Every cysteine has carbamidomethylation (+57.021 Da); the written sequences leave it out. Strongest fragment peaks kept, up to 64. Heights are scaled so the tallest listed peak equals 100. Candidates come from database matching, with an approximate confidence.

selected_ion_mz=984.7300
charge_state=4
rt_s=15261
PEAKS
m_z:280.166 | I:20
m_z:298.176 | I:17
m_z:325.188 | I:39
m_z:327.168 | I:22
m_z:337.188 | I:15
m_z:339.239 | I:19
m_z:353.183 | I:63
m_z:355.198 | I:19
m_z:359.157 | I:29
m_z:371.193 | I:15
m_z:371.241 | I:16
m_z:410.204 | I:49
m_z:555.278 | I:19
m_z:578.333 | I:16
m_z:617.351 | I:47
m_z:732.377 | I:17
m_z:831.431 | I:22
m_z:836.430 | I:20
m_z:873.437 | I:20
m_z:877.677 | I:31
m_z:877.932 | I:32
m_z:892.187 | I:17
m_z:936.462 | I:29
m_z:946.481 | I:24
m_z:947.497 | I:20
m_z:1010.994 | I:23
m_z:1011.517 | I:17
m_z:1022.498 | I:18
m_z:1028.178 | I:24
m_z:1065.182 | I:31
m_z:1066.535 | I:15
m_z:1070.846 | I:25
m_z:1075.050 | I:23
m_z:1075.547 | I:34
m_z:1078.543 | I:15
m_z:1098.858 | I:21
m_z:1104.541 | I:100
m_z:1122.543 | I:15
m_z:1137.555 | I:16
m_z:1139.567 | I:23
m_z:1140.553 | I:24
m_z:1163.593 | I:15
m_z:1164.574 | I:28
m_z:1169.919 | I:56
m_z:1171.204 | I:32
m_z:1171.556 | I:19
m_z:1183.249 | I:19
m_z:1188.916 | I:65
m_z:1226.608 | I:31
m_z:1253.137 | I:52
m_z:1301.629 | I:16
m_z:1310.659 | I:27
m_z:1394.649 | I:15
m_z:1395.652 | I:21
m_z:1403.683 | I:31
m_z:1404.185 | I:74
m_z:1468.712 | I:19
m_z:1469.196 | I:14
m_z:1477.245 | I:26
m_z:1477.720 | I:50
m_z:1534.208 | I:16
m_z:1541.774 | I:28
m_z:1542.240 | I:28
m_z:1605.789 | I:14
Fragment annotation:
1404.185	y23^2 13C
353.183	b3-H2O
1253.137	y21^2
410.204	b4-H2O
617.351	y5
1075.547	y18^2 13C
1403.683	y23^2
1310.659	y22^2
1477.245	y24^2
946.481	y16^2
1028.178	y25^3
1139.567	y19^2
1010.994	y17^2
1075.050	y18^2
831.431	y14^2
947.497	y8
280.166	int PVT-H2O
836.430	b8-H2O
355.198	int GPVT
1468.712	y24-NH3^2
732.377	y6
892.187	y30^4
298.176	int PVT
1301.629	y22-H2O^2
371.193	b3
1078.543	y9
1066.535	y18-NH3^2
1394.649	y23-H2O^2
Proposed peptide: EQLGPVTQ(+0.98)EFWDNLEKETEGLRQEMSKDLEEVK 50%; EQLGPVTQEFWDNLEKETEGLRQEMSKDLEEVK with an M+1 precursor 25%; EQLGPVTQEFWDN(+0.98)LEKETEGLRQEMSKDLEEVK 15%
Protein's organism: Homo sapiens

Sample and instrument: Organism(s): Homo sapiens. Sample details: material: colon mucosa biopsy (sigmoid); clinical group: healthy control; method: nanoLC C18, Q Exactive Plus, positive DDA, label-free. The digestion used trypsin. The experiment used HCD for fragmentation.